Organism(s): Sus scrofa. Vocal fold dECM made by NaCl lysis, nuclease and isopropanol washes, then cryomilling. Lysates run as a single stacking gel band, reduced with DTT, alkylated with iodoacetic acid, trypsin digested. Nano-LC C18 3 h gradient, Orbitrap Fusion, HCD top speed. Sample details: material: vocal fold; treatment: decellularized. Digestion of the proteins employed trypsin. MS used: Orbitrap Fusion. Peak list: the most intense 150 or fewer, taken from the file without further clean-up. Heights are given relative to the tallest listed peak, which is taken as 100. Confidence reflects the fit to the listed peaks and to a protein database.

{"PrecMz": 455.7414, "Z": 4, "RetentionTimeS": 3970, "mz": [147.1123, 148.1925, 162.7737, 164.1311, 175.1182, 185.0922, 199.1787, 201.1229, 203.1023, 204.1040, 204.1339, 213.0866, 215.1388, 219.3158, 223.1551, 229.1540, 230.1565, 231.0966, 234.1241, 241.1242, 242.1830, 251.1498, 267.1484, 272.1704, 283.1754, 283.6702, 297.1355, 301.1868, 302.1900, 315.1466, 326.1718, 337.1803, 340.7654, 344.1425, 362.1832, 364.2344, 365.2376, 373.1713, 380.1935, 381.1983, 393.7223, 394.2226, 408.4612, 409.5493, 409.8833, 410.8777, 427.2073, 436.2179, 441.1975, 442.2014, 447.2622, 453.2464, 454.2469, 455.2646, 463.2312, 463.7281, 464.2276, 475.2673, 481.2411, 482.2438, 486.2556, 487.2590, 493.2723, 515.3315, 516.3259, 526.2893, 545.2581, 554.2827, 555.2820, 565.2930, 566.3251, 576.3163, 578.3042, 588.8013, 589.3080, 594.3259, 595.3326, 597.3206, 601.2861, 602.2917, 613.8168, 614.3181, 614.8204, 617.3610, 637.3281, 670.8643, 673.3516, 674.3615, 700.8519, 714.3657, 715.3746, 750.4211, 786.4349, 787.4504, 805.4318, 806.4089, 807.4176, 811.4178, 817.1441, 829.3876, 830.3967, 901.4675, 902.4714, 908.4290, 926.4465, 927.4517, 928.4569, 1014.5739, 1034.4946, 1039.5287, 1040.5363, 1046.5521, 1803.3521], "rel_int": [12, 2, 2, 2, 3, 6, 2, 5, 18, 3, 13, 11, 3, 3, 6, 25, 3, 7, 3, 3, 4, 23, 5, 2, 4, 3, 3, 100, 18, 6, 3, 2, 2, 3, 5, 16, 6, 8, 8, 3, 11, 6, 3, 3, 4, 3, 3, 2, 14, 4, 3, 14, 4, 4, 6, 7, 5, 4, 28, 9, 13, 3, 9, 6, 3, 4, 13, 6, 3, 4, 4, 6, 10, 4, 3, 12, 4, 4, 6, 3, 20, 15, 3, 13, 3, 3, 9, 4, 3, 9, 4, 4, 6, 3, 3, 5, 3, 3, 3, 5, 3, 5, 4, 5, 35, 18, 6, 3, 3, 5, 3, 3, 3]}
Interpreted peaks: 147.11 is y1; 203.10 is a2; 204.10 is a2 isotope; 204.13 is y2; 213.09 is b2-H2O; 223.16 is LH-CO internal; 231.10 is b2; 241.12 is b4++; 251.15 is LH internal; 283.18 is y3-H2O; 301.19 is y3; 302.19 is y3 isotope; 326.17 is b3-H2O; 337.18 is y6++; 362.18 is ELH-H2O internal; 364.23 is LHI internal; 365.24 is LHI internal isotope; 373.17 is KED internal; 380.19 is ELH internal; 381.20 is ELH internal isotope; 393.72 is y7++; 394.22 is y7++ isotope; 409.55 is y11+++; 409.88 is y11+++ isotope; 441.20 is PDLD internal; 442.20 is PDLD internal isotope; 453.25 is a4; 454.25 is a4 isotope; 463.23 is b4-H2O; 481.24 is b4; 482.24 is b4 isotope; 486.26 is DLKE internal; 487.26 is DLKE internal isotope; 545.26 is y5; 554.28 is PDLDL internal; 555.28 is PDLDL internal isotope; 565.29 is y10++; 576.32 is b5-H2O; 594.33 is b5; 595.33 is b5 isotope; 613.82 is y11++; 614.32 is y11++ isotope; 614.82 is y11++ 2nd isotope; 673.35 is y6; 786.43 is y7; 806.41 is b7; 807.42 is b7 isotope; 901.47 is y8; 902.47 is y8 isotope
Top candidate: TELHIPDLDLKEDPGK [very strong]
Molecular formula: C80H130N20O28 | Calculated mass: 1818.9363 Da | Cleavages seen: 12 of 15 | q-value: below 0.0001 | Order taken from the database: T1-E2, L3-H4, E12-D13